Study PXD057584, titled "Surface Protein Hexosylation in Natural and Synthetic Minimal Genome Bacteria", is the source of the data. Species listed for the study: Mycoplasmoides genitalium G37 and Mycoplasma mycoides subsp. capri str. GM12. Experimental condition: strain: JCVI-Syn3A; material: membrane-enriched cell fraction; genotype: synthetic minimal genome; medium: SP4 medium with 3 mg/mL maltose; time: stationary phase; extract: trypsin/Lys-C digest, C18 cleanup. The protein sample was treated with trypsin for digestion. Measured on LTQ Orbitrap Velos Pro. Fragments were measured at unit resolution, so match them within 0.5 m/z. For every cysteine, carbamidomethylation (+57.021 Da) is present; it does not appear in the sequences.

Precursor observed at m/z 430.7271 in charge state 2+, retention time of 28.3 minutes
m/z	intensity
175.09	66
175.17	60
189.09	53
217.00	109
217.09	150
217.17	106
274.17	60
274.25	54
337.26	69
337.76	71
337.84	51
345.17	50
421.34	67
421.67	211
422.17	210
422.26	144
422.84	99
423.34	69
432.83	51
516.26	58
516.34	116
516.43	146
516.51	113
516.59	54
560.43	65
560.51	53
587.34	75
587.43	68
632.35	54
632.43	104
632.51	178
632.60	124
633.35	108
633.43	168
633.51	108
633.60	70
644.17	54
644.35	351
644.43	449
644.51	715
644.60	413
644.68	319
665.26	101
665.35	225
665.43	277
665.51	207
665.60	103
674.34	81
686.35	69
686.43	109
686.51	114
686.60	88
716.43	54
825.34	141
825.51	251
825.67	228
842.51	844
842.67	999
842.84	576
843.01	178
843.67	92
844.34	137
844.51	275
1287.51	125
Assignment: no peptide assigned
Precursor neutral mass: 859.440 Da